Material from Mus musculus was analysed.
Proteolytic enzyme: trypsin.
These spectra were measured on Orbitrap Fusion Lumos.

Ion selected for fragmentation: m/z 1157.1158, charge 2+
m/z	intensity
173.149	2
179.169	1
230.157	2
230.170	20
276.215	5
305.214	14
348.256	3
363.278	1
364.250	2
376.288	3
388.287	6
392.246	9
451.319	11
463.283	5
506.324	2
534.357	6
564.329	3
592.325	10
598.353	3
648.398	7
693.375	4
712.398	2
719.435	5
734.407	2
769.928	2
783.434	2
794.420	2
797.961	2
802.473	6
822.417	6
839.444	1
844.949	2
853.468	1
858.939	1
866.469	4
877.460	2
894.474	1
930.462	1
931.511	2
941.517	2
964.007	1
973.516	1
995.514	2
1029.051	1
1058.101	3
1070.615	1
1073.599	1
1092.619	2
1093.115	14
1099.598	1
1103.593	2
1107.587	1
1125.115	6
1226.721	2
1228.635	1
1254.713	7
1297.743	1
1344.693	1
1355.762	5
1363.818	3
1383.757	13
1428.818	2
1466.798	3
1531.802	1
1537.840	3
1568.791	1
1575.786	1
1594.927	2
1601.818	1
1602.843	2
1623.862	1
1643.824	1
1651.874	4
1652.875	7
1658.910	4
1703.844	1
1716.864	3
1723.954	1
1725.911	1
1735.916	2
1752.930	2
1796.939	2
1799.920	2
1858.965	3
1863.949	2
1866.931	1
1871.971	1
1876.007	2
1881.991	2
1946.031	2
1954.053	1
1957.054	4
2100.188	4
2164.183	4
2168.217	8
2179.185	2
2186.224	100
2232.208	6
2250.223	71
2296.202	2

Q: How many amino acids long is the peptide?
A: Residue count: 12.

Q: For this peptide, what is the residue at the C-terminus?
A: K, lysine.

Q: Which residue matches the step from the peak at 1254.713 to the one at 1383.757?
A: Observed difference: 129.044. Matching residue: glutamate (E). Residue mass: 129.043.

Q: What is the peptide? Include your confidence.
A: [+304.2071]-SAETEK[+304.2071]EM[+15.9949]ANM[+15.9949]K[+304.2071]
Assignment confidence: 0.99

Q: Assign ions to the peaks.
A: 305.214 is whole tag; 1383.757 is b7; 451.319 is y1; 592.325 is b3; 392.246 is b1; 1254.713 is b6; 648.398 is y3-CH4SO; 1652.875 is b10-CH4SO isotope; 534.357 is y2-CH4SO; 822.417 is b5; 1125.115 is parent-CH4SO^2; 719.435 is y4-CH4SO; 463.283 is b2; 1355.762 is a7; 1651.874 is b10-CH4SO; 866.469 is y5-CH4SO; 693.375 is b4; 598.353 is y2; 1537.840 is b9-CH4SO; 564.329 is a3; 1466.798 is b8-CH4SO; 712.398 is y3; 794.420 is a5; 1226.721 is a6; 995.514 is y6-CH4SO; 783.434 is y4; 1602.843 is y8-H2O; 364.250 is a1; 930.462 is y5; 1601.818 is b9

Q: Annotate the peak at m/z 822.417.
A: The signal at m/z 822.417 is annotated b5: the first 5 residues (SAETE), charge 1+.

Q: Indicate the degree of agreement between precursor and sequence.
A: -0.1 ppm, based on a calculated m/z of 1157.1160.

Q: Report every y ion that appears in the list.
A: y1, y2, y3, y4 and y5.

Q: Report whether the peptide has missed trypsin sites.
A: Cleavage did not occur after K6; the total is 1.